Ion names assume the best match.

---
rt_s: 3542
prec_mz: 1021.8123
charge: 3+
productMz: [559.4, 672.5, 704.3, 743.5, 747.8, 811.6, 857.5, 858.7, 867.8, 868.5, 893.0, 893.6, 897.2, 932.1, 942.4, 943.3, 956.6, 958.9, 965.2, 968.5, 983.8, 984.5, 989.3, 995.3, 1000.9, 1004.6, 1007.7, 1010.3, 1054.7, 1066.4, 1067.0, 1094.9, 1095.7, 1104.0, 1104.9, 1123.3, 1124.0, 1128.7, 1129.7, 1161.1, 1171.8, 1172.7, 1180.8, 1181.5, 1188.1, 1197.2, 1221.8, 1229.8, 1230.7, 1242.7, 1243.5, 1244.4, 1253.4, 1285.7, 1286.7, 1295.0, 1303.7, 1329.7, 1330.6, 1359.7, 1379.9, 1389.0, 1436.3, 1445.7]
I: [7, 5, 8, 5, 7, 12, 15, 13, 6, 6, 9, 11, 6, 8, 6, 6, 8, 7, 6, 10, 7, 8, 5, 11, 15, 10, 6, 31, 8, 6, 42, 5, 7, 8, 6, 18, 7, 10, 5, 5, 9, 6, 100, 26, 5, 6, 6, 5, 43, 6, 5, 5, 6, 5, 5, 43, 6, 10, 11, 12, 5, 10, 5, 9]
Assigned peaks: none
Likeliest peptide: unidentified
Precursor neutral mass: 3062.415 Da

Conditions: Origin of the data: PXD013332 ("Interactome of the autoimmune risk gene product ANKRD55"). Species of origin: Homo sapiens. The sample: strain: HEK293; material: cells; genotype: overexpression of FLAG-ANKRD55 isoform 001; extract: total protein extract, FLAG immunoprecipitate; method: nanoLC-MS/MS, LTQ Orbitrap XL, DDA CID. The protease here was trypsin. Precursors were fragmented using CID. Fragment m/z values are accurate only to about 0.5.